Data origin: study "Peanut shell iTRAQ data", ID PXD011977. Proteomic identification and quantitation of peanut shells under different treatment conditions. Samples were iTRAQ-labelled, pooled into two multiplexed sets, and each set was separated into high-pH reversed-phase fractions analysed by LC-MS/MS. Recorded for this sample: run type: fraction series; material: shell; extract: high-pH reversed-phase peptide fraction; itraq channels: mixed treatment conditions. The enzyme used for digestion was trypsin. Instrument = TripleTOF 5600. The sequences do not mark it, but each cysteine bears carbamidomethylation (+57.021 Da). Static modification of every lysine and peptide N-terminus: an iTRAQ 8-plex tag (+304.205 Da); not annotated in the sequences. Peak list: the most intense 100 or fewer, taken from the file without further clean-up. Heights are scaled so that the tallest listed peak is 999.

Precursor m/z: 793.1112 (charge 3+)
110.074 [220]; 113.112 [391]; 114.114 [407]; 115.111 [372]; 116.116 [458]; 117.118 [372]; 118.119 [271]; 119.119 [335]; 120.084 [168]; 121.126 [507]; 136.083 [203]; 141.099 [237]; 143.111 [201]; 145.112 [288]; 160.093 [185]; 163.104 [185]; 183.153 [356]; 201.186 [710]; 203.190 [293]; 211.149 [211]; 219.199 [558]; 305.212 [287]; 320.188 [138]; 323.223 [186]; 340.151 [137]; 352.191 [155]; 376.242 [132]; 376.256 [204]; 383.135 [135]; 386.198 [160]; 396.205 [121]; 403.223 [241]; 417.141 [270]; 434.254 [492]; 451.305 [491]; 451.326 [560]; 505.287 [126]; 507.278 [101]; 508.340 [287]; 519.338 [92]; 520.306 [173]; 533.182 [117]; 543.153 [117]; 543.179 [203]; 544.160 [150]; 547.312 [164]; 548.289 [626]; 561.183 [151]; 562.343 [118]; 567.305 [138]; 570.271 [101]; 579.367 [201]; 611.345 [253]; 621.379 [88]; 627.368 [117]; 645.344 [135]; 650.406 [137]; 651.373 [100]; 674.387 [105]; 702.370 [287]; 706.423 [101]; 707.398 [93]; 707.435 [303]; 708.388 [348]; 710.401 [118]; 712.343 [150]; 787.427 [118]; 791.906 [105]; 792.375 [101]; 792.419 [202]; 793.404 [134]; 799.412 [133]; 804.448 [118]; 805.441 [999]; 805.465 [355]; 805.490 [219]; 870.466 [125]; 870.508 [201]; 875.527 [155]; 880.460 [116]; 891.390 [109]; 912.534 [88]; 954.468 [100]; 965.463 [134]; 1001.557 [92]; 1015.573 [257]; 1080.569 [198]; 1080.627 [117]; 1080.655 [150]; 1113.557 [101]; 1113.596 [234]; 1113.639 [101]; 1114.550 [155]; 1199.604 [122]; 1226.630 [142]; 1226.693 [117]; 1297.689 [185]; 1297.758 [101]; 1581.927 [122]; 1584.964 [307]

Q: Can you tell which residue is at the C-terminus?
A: It is lysine (K).

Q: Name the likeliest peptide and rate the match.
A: ENPGPISGGLAPIYGAAGK 0.99

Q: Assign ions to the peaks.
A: 451.33 [y1], 508.34 [y2], 579.37 [y3], 650.41 [y4], 707.44 [y5], 870.51 [y6], 1080.63 [y8], 434.25 [b1], 548.29 [b2], 645.34 [b3], 702.37 [b4], 799.41 [b5], 1113.60 [b9], 1297.69 [b11], 562.34 [y3-NH3], 520.31 [a2], 787.43 [precursor-NH3+++], 305.21 [tag ion], 113.11 [reporter ion], 114.11 [reporter ion], 115.11 [reporter ion], 116.12 [reporter ion], 117.12 [reporter ion], 118.12 [reporter ion], 119.12 [reporter ion]

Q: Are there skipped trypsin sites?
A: No, none.